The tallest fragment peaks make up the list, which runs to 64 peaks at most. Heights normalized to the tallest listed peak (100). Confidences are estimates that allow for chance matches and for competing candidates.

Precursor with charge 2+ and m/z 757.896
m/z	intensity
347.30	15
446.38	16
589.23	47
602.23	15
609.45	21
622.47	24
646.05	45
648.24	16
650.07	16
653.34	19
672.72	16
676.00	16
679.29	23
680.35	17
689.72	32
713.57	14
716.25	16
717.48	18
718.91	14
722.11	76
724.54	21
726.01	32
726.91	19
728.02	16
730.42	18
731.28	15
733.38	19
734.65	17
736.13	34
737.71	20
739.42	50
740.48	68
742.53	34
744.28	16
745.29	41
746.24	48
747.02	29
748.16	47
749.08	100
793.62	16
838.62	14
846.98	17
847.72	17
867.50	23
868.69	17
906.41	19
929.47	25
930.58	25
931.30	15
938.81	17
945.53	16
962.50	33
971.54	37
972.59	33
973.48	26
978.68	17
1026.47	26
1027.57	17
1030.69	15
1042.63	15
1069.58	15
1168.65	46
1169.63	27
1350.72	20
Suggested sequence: [-17.0265]-QILSQDTHYVSIK
Conf.: 99%
Could also be: none
Mods: cyclisation to pyroglutamate on the N-terminus
Chemical formula: C68H107N17O22
Share of listed intensity explained: 29%
From protein: 3,4-dihydroxy-2-butanone kinase (KP509_04G100300, A0A8T2UVN3)
Protein positions: 246-258
Taxon: Ceratopteris richardii
Measured neutral mass: 1513.777 Da
Residues whose order the peaks leave open: Q1-I2, S4-Q5, S11-K13
Peak labels: 347.30: y3+, 446.38: y4+, 589.23: y10++, 609.45: y5+, 646.05: y11++, 746.24: y6+, 749.08: parent-H2O++, 847.72: y7+, 906.41: b8+, 945.53: y8-NH3+, 962.50: y8+, 1069.58: b9+, 1168.65: b10+, 1169.63: b10+ M+1, 1350.72: b12-H2O+

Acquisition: Source species: Ceratopteris richardii. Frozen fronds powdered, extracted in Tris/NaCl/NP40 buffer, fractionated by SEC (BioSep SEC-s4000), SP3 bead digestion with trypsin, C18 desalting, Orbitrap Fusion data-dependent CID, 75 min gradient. Recorded for this sample: run type: fraction series; material: frond extract; extract: native extract, size exclusion chromatography. Protease used: trypsin. Analysis was carried out on Orbitrap Fusion. Fragments were measured at unit resolution, so match them within 0.5 m/z.